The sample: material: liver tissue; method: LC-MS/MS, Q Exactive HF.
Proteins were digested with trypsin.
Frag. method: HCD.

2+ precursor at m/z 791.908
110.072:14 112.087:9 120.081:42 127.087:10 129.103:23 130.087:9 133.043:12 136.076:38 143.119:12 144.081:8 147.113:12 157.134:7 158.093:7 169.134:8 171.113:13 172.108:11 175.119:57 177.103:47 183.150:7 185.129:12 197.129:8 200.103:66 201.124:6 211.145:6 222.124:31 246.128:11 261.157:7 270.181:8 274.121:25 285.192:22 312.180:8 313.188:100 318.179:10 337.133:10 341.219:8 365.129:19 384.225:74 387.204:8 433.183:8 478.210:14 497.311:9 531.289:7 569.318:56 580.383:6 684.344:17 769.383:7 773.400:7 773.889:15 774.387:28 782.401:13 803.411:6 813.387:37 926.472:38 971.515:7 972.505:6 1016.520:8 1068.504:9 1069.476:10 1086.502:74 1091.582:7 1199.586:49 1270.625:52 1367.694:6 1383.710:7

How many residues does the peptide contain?
The peptide is 14 residues long.

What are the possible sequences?
[+43.0058]-GVIALC[+57.0215]IEDGSIHR, confident

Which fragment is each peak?
mz,ion
313.19,b3
384.23,b4
1086.50,y9
200.10,b2
175.12,y1
569.32,y5
1270.63,y11
1199.59,y10
926.47,y8
813.39,y7
274.12,internal-LC[+57.0215]
285.19,a3
684.34,y6
110.07,H immonium
185.13,internal-IA
133.04,C(cam) immonium
172.11,a2
246.13,internal-LC[+57.0215]-CO
1069.48,y9-NH3
497.31,b5
112.09,R-NH3 immonium
312.18,y2
387.20,internal-LC[+57.0215]I
1383.71,y12
157.13,internal-IA-CO
158.09,y1-NH3
201.12,internal-SI

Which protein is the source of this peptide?
Succinate dehydrogenase [ubiquinone] flavoprotein subunit, mitochondrial (SDHA, P31040), residues 233 to 246.

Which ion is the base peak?
m/z 313.188 is b3: the first 3 residues (GVI), charge 1+.

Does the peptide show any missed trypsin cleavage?
No.